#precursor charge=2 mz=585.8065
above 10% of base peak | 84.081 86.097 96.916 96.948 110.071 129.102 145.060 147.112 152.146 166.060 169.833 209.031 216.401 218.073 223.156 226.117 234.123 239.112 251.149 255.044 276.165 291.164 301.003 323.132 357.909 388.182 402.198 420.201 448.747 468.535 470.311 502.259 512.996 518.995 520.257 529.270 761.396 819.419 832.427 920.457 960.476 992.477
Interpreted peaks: 84.08: imm K-NH3 | 86.10: imm L/I | 110.07: imm H | 129.10: y1-H2O | 147.11: y1 | 223.16: a2 | 251.15: b2 | 291.16: y3 | 388.18: internal TSQA | 402.20: y4-H2O | 420.20: y4 | 520.26: y10-H2O^2+ | 529.27: y10^2+ | 819.42: y8 | 920.46: y9
What it could be:
- IHTSQAIEGSK, probability 99%
Mods: none; Molecular formula: C49H83N15O18; Intensity explained: 46%; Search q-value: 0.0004

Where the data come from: The origin of the sample is Nitrospira moscoviensis. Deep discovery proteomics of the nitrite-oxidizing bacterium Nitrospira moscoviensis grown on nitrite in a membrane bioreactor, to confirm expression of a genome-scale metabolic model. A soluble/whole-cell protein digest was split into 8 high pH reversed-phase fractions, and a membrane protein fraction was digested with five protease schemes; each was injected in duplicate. Sample conditions: run type: fraction series; strain: M-1; genome: NZ_CP011801.1; material: cells; medium: NOB mineral salts medium with nitrite; setting: membrane bioreactor, steady state; extract: soluble protein fraction, high pH reversed-phase fractionated; fraction: high pH fraction 2. The digestion used trypsin. Acquired on Q Exactive.